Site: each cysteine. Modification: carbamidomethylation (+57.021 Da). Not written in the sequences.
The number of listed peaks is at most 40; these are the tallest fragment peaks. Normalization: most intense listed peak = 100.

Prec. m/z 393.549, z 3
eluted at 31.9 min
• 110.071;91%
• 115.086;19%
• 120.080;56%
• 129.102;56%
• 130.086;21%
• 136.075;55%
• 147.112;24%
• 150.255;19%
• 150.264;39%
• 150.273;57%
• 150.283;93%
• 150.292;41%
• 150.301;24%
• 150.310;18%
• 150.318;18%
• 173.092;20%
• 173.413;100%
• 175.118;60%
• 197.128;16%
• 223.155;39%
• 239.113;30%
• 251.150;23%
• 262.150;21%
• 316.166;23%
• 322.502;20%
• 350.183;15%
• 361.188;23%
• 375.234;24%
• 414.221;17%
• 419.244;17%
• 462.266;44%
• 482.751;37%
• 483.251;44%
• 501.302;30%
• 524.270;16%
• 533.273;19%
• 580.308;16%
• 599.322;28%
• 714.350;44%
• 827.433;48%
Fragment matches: {"y1": 175.118, "y2": 262.150, "y3": 375.234, "y4": 462.266, "y5": 599.322, "y6": 714.350, "y7": 827.433, "y7 2+": 414.221, "y8 2+": 482.751, "y9 2+": 533.273, "b5": 580.308, "y9-H2O 2+": 524.270, "b2-H2O": 197.128, "b6-H2O 2+": 350.183, "imm H": 110.071, "y8 2+ M+1": 483.251}
Shortlist:
  LTHIDHSLSR	0.99
Formula: C50H83N17O16; Theoretical neutral mass: 1177.6204 Da; Backbone bonds with an ion: 9 of 9; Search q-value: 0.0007

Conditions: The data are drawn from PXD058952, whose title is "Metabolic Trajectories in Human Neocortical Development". This sample is of Homo sapiens origin. Digest: trypsin. The fragmentation method was HCD, and the measurements were made on Orbitrap Fusion.